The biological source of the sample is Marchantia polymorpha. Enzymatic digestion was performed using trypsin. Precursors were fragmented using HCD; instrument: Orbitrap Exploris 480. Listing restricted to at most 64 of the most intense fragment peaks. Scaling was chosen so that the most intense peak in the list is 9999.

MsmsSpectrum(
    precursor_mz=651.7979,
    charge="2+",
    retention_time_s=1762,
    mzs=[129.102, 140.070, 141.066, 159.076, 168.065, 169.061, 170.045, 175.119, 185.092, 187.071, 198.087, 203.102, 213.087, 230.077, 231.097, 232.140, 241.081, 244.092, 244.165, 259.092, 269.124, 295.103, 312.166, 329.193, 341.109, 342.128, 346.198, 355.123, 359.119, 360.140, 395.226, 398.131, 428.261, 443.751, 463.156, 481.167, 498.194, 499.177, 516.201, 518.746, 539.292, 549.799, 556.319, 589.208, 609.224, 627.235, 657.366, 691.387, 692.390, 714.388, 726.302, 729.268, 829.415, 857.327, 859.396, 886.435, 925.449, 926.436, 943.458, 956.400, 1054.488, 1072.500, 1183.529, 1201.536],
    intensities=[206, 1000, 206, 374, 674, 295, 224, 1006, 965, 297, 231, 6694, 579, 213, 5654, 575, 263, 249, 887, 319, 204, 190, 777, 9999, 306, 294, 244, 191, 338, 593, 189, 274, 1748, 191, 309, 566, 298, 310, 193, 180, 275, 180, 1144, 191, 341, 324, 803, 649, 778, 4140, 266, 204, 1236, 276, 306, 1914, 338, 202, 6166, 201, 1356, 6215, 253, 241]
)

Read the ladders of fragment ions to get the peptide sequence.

Precursor (2+) at m/z 651.7979: neutral mass 1301.581 Da.

y ions read from the C-terminal end; the starting point is water plus a proton (19.018):
y1 175.119: +156.101 = R
y2 232.140: +57.021 = G
y3 329.193: +97.053 = P
y4 428.261: +99.068 = V
y5 556.319: +128.058 = Q
y6 657.366: +101.047 = T
y7 714.388: +57.022 = G
y8 829.415: +115.027 = D
y9 886.435: +57.020 = G
y10 943.458: +57.023 = G
y11 1072.500: +129.042 = E
y12 1201.536: +129.036 = E
Intact peptide (MH+) less the final y ion: 101.05 = T

The b ions, taken from the N-terminus, build up from a proton (1.007):
b2 231.097: +230.090 = a gap (could be E + T, or M + V, in either order)
b3 360.140: +129.043 = E
b? 589.208: +229.068 = a gap (could be D + N, in either order)

Peptide match TEEGGDGTQVPGR; calc. mass 1301.585 Da.

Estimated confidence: 0.99
Assignments: internal-GT-H2O = 141.066, internal-GT = 159.076, internal-EG-H2O = 169.061, y_1+ = 175.119, internal-EG = 187.071, a_2+ = 203.102, b_2-H2O+ = 213.087, internal-GGD = 230.077, b_2+ = 231.097, y_2+ = 232.140, internal-EE-H2O = 241.081, internal-EGG = 244.092, internal-EE = 259.092, y_3-NH3+ = 312.166, y_3+ = 329.193, b_3-H2O+ = 342.128, internal-EGGD = 359.119, b_3+ = 360.140, y_4+ = 428.261, y_5-NH3+ = 539.292, y_5+ = 556.319, b_6+ = 589.208, y_6+ = 657.366, y_7+ = 714.388, b_8-H2O+ = 729.268, y_8+ = 829.415, b_9-H2O+ = 857.327, y_9+ = 886.435, y_10-H2O+ = 925.449, y_10-NH3+ = 926.436, y_10+ = 943.458, b_10-H2O+ = 956.400, y_11-H2O+ = 1054.488, y_11+ = 1072.500, y_12-H2O+ = 1183.529, y_12+ = 1201.536